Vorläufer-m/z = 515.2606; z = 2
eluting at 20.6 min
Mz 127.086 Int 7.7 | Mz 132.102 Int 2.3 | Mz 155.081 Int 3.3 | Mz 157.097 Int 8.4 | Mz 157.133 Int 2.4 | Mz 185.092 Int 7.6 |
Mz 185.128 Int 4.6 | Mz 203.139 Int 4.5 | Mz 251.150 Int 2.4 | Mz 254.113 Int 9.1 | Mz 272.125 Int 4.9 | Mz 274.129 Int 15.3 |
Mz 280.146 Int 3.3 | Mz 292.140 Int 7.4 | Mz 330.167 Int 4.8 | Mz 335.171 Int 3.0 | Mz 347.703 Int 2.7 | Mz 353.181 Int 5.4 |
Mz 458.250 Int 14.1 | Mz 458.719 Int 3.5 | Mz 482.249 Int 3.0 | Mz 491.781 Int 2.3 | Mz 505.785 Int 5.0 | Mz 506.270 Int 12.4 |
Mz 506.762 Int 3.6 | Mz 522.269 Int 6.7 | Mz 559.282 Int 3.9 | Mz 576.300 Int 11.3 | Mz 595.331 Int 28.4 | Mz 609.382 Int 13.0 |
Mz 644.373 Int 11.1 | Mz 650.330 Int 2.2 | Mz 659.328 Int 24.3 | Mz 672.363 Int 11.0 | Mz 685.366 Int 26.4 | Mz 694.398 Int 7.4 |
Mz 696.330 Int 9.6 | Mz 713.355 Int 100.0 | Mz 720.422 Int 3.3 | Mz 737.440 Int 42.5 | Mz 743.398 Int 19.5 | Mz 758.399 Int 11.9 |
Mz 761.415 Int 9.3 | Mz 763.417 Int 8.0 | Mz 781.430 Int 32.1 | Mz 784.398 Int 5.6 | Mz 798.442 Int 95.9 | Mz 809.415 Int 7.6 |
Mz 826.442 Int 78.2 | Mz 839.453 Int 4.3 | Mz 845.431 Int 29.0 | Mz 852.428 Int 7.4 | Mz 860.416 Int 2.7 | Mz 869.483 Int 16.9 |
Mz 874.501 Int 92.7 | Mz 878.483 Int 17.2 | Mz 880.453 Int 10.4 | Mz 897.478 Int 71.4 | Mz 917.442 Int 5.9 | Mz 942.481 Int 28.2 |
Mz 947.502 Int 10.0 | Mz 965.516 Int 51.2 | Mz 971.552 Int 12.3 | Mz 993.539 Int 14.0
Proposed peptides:
1) SPSVHM(+15.99)RSL - high, 90%
PTMs: oxidation on M6; Elemental formula: C42H72N14O14S; Monoisotopic mass: 1028.5073 Da; Mass error: -0.6 ppm; Cleavages seen: 6 of 8; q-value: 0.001; Source protein: Ciliogenesis and planar polarity effector 1 (CPLANE1, Q9H799); Observed mass: 1028.507 Da; Residues whose order the peaks leave open: M6-S8
Fragment annotation: y1 132.102, a2 157.097, b2 185.092, b3-H2O 254.113, b3 272.125, y5^2+ 330.167, b4-H2O 353.181, y4 522.269, y5-CH4SO 595.331, y5 659.328, y6-CH4SO 694.398, y6 758.399, y7-CH4SO 781.430, y7 845.431, y8-CH4SO 878.483, y8 942.481
Probably mixed in: GPHQRHIAL/2 at m/z 514.79, with b2 155.081, y2 203.139, b3 292.140, b5 576.300, y5 609.382, b6 713.355, y6 737.440, b7 826.442, y7 874.501, b8 897.478, y8 971.552

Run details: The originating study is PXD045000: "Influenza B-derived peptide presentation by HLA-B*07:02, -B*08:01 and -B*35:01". The sample originates from Homo sapiens. Recorded for this sample: strain: C1R.B*07:02; material: B-lymphoblastoid cells; genotype: transfected with HLA-B*07:02; treatment: uninfected; extract: HLA class I peptides immunopurified with W6/32 antibody; fraction: pool 3. The analysis was done without digesting the sample with a protease. Instrument of acquisition: Q Exactive.